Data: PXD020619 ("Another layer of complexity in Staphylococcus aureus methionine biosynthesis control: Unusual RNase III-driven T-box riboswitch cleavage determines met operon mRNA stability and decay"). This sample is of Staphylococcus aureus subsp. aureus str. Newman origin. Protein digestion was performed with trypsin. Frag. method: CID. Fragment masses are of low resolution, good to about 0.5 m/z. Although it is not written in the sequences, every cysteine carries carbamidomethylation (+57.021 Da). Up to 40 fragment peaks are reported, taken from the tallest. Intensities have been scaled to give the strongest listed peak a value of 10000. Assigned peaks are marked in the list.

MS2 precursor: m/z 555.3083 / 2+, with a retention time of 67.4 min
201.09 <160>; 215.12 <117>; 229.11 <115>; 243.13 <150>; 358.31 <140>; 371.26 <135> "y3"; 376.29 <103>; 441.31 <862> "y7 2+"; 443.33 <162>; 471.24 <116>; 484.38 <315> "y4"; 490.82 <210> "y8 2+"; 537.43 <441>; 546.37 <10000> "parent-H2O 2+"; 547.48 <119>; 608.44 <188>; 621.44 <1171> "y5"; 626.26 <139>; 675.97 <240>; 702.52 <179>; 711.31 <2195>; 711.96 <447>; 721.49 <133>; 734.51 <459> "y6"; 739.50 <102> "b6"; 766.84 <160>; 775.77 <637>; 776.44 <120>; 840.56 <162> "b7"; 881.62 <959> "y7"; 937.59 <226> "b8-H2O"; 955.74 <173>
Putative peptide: EVFIHLTDK[Label:13C(6)15N(2)] (prob. 99%)
Modified residues: a heavy SILAC label on K9
Elemental formula: C45[13C]6H80N10[15N]2O15
Backbone bonds with an ion: 7 of 8
From protein: HTH-type transcriptional regulator MgrA (mgrA, P0C1S0)
Taxon: Staphylococcus aureus
Observed mass: 1108.602 Da
Order taken from the database: D8-K9